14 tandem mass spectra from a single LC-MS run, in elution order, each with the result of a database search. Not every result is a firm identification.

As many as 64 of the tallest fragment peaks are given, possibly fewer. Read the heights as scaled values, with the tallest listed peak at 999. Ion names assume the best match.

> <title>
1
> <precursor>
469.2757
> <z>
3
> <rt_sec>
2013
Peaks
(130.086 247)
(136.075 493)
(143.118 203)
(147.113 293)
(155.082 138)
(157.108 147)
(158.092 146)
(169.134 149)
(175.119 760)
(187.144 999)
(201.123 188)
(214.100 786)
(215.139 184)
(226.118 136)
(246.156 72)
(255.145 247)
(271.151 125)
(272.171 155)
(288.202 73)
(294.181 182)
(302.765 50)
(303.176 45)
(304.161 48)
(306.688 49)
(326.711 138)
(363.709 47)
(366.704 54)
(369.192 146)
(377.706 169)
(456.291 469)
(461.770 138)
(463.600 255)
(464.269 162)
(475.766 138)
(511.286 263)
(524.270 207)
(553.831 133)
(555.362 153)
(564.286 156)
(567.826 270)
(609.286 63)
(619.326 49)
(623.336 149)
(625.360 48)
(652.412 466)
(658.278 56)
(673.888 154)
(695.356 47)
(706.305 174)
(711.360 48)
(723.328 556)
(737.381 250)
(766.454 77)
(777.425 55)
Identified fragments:
  175.119 y1
  272.171 y2
  456.291 y4
  555.362 y5
  652.412 y6
  326.711 y6 2+
  766.454 y7
  625.360 y11 2+
  271.151 b2
  377.706 b6 2+
  475.766 b8 2+
  511.286 b9 2+
  567.826 b10 2+
  157.108 y1-H2O
  158.092 y1-NH3
  255.145 y2-NH3
  524.270 b4-NH3
  623.336 b5-NH3
  737.381 b6-NH3
  369.192 b6-NH3 2+
  463.600 p-NH3 3+
First choice: RNRNVNPVALPR - near certain

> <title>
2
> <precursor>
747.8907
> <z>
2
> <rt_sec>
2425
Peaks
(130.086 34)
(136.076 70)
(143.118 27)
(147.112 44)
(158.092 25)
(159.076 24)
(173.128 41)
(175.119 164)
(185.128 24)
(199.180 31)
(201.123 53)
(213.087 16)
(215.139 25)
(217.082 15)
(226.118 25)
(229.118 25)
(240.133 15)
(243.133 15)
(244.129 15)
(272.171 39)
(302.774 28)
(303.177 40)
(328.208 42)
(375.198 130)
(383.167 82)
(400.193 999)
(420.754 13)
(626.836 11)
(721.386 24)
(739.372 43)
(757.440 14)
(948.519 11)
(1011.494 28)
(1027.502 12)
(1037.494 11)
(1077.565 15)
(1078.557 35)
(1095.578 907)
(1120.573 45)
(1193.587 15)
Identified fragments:
  175.119 y1
  375.198 y3
  1095.578 y10
  400.193 b4
  948.519 b9
  1120.573 b11
  158.092 y1-NH3
  1077.565 y10-H2O
  1078.557 y10-NH3
  1193.587 y11-NH3
  383.167 b4-NH3
  739.372 p-NH3 2+
  213.087 internal DP
  226.118 internal PQ
First choice: RAGDPPQLIGDAER - very likely

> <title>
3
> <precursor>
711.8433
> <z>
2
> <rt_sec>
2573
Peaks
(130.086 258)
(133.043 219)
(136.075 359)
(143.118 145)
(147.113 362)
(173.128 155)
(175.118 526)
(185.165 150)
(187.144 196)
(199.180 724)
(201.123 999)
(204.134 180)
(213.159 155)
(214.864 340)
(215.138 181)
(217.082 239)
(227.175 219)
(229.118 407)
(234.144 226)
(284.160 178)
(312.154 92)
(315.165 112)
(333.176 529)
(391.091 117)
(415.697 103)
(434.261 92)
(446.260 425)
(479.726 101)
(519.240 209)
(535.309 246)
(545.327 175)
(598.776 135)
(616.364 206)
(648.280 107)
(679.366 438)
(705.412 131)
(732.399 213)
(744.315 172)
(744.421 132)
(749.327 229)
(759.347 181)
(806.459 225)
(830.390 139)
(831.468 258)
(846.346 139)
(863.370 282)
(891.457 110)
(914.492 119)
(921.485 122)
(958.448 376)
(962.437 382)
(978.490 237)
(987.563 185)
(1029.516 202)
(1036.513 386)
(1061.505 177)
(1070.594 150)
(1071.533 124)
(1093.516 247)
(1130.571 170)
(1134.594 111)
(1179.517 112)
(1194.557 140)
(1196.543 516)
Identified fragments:
  147.113 y1
  333.176 y3
  446.260 y4
  545.327 y5
  616.364 y6
  744.421 y7
  891.457 y8
  978.490 y9
  1093.516 y10
  1194.557 y11
  229.118 b2
  130.086 y1-NH3
  315.165 y3-H2O
  914.492 y9-CH4SO
  1029.516 y10-CH4SO
  1130.571 y11-CH4SO
  312.154 b3-H2O
  201.123 a2
First choice: DLTDSM[Oxidation]QAVIGEK - near certain

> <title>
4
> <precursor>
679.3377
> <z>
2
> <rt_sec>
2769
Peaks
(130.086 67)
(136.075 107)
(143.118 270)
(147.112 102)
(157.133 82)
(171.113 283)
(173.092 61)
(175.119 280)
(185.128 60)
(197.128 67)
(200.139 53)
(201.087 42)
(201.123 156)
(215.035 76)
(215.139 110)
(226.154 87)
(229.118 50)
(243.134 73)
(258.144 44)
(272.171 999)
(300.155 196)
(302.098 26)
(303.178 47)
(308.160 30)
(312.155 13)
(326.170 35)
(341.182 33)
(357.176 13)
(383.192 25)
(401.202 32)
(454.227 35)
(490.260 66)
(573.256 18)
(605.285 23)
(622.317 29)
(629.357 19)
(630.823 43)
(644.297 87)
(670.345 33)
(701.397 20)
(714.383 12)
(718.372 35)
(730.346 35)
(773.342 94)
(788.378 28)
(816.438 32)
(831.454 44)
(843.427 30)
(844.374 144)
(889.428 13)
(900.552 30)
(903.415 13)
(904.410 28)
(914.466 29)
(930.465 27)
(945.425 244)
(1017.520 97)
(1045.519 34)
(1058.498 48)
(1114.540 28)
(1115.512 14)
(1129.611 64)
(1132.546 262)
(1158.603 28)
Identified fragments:
  175.119 y1
  272.171 y2
  573.256 y5
  644.297 y6
  773.342 y7
  844.374 y8
  945.425 y9
  171.113 b2
  300.155 b3
  143.118 a2
  173.092 internal TA
  197.128 internal IT-H2O
  201.087 internal AE
  215.139 internal IT
  243.134 internal LE
  302.098 internal ADD
First choice: GLEITAEAADDPR - near certain

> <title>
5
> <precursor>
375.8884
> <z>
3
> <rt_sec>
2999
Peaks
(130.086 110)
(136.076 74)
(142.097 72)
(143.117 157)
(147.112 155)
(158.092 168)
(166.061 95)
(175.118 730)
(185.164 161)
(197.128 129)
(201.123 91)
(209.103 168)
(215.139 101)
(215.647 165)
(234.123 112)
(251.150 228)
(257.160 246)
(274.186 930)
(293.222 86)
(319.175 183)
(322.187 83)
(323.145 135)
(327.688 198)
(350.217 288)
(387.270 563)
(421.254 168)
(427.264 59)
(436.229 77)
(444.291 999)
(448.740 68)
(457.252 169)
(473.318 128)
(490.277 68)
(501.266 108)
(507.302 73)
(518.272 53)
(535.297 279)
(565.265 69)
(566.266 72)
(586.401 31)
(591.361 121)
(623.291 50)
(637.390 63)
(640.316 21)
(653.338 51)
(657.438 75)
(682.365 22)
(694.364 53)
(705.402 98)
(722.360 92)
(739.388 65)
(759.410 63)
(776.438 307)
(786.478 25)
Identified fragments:
  175.118 y1
  274.186 y2
  387.270 y3
  444.291 y4
  591.361 y5
  705.402 y6
  776.438 y7
  457.252 y8 2+
  350.217 b3
  421.254 b4
  535.297 b5
  682.365 b6
  739.388 b7
  158.092 y1-NH3
  257.160 y2-NH3
  427.264 y4-NH3
  759.410 y7-NH3
  448.740 y8-NH3 2+
  518.272 b5-NH3
  722.360 b7-NH3
  185.164 a2
  507.302 a5
  209.103 internal HA
  251.150 internal LH
  322.187 internal LHA
  323.145 internal HAN
  436.229 internal LHAN
First choice: VLHANFGIVR - near certain

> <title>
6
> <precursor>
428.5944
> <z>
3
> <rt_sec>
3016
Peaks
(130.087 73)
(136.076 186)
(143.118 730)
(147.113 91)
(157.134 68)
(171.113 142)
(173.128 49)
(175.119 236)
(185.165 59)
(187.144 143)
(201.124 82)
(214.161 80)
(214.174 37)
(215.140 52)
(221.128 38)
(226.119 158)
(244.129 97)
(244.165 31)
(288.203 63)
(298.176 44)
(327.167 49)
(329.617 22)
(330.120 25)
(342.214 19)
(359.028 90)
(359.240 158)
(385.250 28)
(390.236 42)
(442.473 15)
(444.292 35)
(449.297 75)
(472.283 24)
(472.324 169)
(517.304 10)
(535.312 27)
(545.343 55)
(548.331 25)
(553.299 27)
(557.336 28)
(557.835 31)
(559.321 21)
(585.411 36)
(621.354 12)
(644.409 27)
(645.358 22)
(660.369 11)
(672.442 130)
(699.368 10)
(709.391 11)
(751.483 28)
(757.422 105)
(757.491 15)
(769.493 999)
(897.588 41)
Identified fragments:
  175.119 y1
  288.203 y2
  359.240 y3
  472.324 y4
  585.411 y5
  672.442 y6
  769.493 y7
  385.250 y7 2+
  897.588 y8
  449.297 y8 2+
  557.336 y10 2+
  171.113 b2
  699.368 b7
  342.214 y3-NH3
  751.483 y7-H2O
  548.331 y10-H2O 2+
  143.118 a2
  244.165 a3
  173.128 internal VT-CO
  201.124 internal VT
  244.129 internal DK
  298.176 internal PSI
  557.835 y10 2+ isotope
First choice: AVTDKPSIIALR - near certain

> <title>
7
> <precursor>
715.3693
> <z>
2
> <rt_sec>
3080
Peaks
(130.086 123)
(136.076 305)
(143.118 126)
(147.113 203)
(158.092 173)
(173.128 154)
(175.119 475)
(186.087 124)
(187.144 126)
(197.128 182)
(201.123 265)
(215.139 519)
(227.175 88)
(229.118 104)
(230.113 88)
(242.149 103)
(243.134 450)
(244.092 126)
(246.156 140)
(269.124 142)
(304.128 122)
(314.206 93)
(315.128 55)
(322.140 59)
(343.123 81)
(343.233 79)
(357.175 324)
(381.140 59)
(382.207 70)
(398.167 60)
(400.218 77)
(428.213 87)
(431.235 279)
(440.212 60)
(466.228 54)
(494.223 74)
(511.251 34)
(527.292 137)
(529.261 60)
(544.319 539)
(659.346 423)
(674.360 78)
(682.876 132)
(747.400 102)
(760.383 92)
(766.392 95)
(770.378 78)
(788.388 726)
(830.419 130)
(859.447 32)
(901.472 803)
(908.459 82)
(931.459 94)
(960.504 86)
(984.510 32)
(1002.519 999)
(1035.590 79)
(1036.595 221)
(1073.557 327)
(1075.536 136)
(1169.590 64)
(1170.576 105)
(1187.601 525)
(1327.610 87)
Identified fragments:
  175.119 y1
  246.156 y2
  431.235 y4
  544.319 y5
  659.346 y6
  788.388 y7
  901.472 y8
  1002.519 y9
  1073.557 y10
  1187.601 y11
  243.134 b2
  357.175 b3
  428.213 b4
  529.261 b5
  158.092 y1-NH3
  527.292 y5-NH3
  770.378 y7-H2O
  984.510 y9-H2O
  1169.590 y11-H2O
  1170.576 y11-NH3
  511.251 b5-H2O
  215.139 a2
  400.218 a4
  186.087 internal NA
  201.123 internal DL-CO
  229.118 internal DL
  244.092 internal EN
  315.128 internal ENA
First choice: LENATIEDLGQAR - toss-up / LENATLEDLGQAR - toss-up
The sequence fits with Ile and with Leu.

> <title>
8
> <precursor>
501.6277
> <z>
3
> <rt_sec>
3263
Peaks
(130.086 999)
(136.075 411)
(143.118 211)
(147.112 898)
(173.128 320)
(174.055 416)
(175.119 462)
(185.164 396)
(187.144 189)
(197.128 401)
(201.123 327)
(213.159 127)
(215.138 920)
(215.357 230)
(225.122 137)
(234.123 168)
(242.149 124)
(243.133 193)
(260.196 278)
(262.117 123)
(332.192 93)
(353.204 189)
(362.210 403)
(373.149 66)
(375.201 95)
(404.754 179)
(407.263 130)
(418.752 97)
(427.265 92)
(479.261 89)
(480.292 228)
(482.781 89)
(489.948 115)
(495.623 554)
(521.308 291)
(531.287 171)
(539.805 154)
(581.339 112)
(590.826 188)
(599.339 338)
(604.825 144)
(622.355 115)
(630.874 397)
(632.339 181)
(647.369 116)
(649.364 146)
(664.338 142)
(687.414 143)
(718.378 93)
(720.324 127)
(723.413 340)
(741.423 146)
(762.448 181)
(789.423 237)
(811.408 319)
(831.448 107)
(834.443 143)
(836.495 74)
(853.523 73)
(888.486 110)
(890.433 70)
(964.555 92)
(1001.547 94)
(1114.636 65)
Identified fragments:
  147.112 y1
  260.196 y2
  407.263 y3
  521.308 y4
  649.364 y5
  762.448 y6
  581.339 y9 2+
  630.874 y10 2+
  687.414 y11 2+
  243.133 b2
  741.423 b6
  130.086 y1-NH3
  632.339 y5-NH3
  225.122 b2-H2O
  480.292 b4-H2O
  723.413 b6-H2O
  362.210 b6-H2O 2+
  836.495 b7-H2O
  418.752 b7-H2O 2+
  964.555 b8-H2O
  482.781 b8-H2O 2+
  539.805 b9-H2O 2+
  215.138 a2
  495.623 p-H2O 3+
  185.164 internal LV-CO
  213.159 internal LV
  234.123 internal NF-CO
  242.149 internal LQ
  262.117 internal NF
  375.201 internal NFL
First choice: ELVRKDLQNFLK - near certain

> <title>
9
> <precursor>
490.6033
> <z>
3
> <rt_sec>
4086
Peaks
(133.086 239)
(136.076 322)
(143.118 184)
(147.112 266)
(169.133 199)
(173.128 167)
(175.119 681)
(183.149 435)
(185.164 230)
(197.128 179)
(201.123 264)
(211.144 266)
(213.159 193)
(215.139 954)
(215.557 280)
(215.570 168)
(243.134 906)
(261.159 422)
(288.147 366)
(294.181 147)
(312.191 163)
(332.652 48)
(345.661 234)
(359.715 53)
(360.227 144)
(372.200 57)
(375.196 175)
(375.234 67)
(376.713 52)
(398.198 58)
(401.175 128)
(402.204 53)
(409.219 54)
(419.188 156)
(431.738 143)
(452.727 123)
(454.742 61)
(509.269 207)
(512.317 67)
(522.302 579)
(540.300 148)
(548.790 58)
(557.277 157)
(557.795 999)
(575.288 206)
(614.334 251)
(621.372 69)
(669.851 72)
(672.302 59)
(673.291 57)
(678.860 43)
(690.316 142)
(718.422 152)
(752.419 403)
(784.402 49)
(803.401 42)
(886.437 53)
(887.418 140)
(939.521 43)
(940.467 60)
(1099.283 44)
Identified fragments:
  175.119 y1
  575.288 y4
  288.147 y4 2+
  690.316 y5
  345.661 y5 2+
  803.401 y6
  402.204 y6 2+
  452.727 y7 2+
  509.269 y8 2+
  557.795 y9 2+
  372.200 y9 3+
  614.334 y10 2+
  678.860 y11 2+
  243.134 b2
  557.277 y4-H2O
  672.302 y5-H2O
  673.291 y5-NH3
  886.437 y7-H2O
  887.418 y7-NH3
  548.790 y9-H2O 2+
  669.851 y11-H2O 2+
  215.139 a2
  183.149 internal LP-CO
  211.144 internal LP
  294.181 internal PLT-H2O
  312.191 internal PLT
  401.175 internal DER
  540.300 internal PLTLD
First choice: LELPLTLDERDR - near certain
Probable co-eluting peptide: VVRPWNPVISRF (3+), giving y3 409.219, y4 522.302, y5 621.372, y6 718.422, b6 752.419

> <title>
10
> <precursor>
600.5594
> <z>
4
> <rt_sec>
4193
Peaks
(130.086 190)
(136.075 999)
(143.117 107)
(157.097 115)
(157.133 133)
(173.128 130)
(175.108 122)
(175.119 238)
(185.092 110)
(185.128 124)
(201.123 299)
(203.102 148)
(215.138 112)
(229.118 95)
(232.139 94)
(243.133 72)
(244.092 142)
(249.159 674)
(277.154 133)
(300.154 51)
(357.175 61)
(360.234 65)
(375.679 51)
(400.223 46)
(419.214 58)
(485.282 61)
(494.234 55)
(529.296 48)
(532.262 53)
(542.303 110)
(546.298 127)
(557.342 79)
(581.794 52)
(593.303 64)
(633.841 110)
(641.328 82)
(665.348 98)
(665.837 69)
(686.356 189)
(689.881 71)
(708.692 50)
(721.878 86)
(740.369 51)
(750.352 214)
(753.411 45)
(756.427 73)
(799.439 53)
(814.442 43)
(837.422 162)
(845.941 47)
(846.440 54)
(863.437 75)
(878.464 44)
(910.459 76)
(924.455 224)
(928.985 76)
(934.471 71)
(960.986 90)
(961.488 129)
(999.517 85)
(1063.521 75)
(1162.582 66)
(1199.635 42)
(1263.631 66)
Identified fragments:
  175.119 y1
  232.139 y2
  360.234 y3
  546.298 y5
  750.352 y7
  375.679 y7 2+
  863.437 y8
  934.471 y9
  1063.521 y10
  532.262 y10 2+
  1162.582 y11
  581.794 y11 2+
  1263.631 y12
  845.941 y16 2+
  910.459 y17 2+
  960.986 y18 2+
  277.154 b2
  686.356 y7-CH4SO
  799.439 y8-CH4SO
  999.517 y10-CH4SO
  1199.635 y12-CH4SO
  837.422 y16-NH3 2+
  878.464 y17-CH4SO 2+
  928.985 y18-CH4SO 2+
  249.159 a2
  157.133 internal AL-CO
  173.128 internal TV-CO
  175.108 internal TT-CO
  185.092 internal TT-H2O
  185.128 internal AL
  201.123 internal TV
  203.102 internal TT
  229.118 internal VE
  300.154 internal DAL
  136.075 Imm-Y
  846.440 y16 2+ isotope
  961.488 y18 2+ isotope
First choice: LYTTTEDALKTVEALGM[Oxidation]GEKGR - near certain

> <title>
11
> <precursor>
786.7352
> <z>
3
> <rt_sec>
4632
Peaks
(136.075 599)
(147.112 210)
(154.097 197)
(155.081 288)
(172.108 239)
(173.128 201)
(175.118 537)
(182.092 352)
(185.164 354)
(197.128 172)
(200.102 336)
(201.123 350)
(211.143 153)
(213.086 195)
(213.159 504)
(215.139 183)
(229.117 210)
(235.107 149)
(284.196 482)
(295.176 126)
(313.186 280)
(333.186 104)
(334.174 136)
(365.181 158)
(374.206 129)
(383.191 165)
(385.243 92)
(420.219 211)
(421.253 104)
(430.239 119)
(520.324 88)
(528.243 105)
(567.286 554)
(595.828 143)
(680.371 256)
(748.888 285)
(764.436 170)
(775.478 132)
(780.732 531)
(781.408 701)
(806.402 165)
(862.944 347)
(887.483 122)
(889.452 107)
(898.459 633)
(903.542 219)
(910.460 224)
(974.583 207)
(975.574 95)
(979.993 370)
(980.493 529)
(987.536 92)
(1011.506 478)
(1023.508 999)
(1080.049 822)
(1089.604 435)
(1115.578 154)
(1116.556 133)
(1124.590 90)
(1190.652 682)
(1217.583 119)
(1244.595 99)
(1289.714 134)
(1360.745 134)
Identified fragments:
  175.118 y1
  333.186 y3
  420.219 y4
  567.286 y5
  680.371 y6
  910.460 y8
  1011.506 y9
  1124.590 y10
  748.888 y13 2+
  806.402 y14 2+
  862.944 y15 2+
  898.459 y16 2+
  979.993 y17 2+
  1023.508 y18 2+
  1080.049 y19 2+
  1115.578 y20 2+
  200.102 b2
  313.186 b3
  889.452 y16-H2O 2+
  182.092 b2-H2O
  295.176 b3-H2O
  383.191 b4-NH3
  1217.583 b11-NH3
  172.108 a2
  780.732 p-H2O 3+
  173.128 internal LS-CO
  197.128 internal TI-H2O
  201.123 internal LS
  215.139 internal TI
  229.117 internal ID
  235.107 internal YA
  136.075 Imm-Y
  980.493 y17 2+ isotope
First choice: QALSYAIDRDTITETIFSGTR - near certain

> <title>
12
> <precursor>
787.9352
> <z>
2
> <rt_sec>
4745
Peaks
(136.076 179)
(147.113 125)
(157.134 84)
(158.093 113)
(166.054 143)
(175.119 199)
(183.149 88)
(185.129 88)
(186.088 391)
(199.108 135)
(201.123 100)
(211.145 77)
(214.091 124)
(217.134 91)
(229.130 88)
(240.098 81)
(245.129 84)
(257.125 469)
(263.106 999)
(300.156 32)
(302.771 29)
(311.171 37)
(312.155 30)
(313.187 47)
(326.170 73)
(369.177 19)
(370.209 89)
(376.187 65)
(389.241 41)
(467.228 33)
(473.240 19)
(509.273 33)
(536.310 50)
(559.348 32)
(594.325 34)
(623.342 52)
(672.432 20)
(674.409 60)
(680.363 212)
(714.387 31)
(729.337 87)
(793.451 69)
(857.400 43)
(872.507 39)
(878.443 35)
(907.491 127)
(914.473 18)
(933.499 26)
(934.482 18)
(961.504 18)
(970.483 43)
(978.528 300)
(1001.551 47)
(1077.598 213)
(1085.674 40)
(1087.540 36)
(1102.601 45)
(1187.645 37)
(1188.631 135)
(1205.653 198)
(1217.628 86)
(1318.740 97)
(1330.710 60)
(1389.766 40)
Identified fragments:
  147.113 y1
  389.241 y3
  536.310 y4
  623.342 y5
  680.363 y6
  793.451 y7
  907.491 y8
  978.528 y9
  1077.598 y10
  1205.653 y11
  1318.740 y12
  1389.766 y13
  186.088 b2
  257.125 b3
  370.209 b4
  961.504 y9-NH3
  1187.645 y11-H2O
  1188.631 y11-NH3
  594.325 y11-H2O 2+
  240.098 b3-NH3
  158.093 a2
  229.130 a3
  157.134 internal AI-CO
  185.129 internal AI
  313.187 internal AIQ
First choice: NAAIQVANIGSFLEK - near certain

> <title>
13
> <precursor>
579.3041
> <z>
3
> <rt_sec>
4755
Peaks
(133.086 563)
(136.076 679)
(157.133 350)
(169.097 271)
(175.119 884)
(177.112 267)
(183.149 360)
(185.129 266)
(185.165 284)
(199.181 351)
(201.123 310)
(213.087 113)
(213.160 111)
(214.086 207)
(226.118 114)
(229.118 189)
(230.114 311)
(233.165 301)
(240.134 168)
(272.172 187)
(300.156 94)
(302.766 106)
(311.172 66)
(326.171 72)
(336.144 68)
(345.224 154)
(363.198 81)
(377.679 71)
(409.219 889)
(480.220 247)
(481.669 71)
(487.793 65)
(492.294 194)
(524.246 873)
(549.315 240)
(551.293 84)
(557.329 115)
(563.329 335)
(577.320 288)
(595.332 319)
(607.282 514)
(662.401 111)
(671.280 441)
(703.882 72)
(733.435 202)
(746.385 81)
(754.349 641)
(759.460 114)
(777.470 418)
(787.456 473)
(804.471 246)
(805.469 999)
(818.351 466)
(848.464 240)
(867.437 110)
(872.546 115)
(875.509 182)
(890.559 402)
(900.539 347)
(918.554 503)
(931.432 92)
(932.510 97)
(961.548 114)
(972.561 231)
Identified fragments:
  175.119 y1
  409.219 y3
  524.246 y4
  671.280 y5
  336.144 y5 2+
  818.351 y6
  931.432 y7
  607.282 y5-CH4SO
  754.349 y6-CH4SO
  867.437 y7-CH4SO
  900.539 b9-H2O
First choice: THGVSLPLIFM[Oxidation]DSFR - very likely

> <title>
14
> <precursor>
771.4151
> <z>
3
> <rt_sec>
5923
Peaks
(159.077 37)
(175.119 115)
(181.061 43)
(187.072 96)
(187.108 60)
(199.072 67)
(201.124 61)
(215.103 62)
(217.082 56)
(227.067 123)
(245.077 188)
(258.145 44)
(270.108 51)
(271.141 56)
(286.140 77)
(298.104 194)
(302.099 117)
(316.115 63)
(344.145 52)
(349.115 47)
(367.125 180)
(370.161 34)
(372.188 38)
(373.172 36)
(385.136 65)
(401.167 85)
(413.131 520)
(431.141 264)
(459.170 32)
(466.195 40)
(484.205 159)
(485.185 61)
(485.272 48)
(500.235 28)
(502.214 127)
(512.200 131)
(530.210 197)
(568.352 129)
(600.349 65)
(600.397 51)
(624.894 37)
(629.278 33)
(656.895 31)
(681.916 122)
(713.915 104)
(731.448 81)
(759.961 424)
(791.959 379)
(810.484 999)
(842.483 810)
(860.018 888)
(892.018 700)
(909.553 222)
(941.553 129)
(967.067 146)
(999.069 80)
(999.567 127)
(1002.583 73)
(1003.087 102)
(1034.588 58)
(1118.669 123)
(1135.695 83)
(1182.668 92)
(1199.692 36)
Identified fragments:
  175.119 y1
  600.397 y5
  1199.692 y10
  600.349 y10 2+
  656.895 y11 2+
  713.915 y12 2+
  791.959 y14 2+
  842.483 y15 2+
  892.018 y16 2+
  941.553 y17 2+
  999.069 y18 2+
  1034.588 y19 2+
  245.077 b2
  316.115 b3
  431.141 b4
  530.210 b5
  629.278 b6
  1135.695 y10-CH4SO
  1182.668 y10-NH3
  568.352 y10-CH4SO 2+
  624.894 y11-CH4SO 2+
  681.916 y12-CH4SO 2+
  759.961 y14-CH4SO 2+
  810.484 y15-CH4SO 2+
  860.018 y16-CH4SO 2+
  909.553 y17-CH4SO 2+
  967.067 y18-CH4SO 2+
  1002.583 y19-CH4SO 2+
  227.067 b2-H2O
  298.104 b3-H2O
  413.131 b4-H2O
  512.200 b5-H2O
  217.082 a2
  502.214 a5
  159.077 internal TG
  187.072 internal DA
  187.108 internal DV-CO
  201.124 internal VT
  215.103 internal DV
  258.145 internal VTG
  271.141 internal GVN
  286.140 internal ADV
  302.099 internal DAD
  372.188 internal TGVN
  401.167 internal DADV
  999.567 y18 2+ isotope
  1003.087 y19-CH4SO 2+ isotope
First choice: EDADVVTGVNLPM[Oxidation]LIEVLGRR - near certain

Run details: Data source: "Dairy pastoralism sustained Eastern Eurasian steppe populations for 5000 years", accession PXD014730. Conditions of this sample: organism: Homo sapiens (ancient); material: dental calculus; extract: demineralized, SP3 protein extraction. Peptides were generated by digestion with trypsin. Spectrometer: Q Exactive.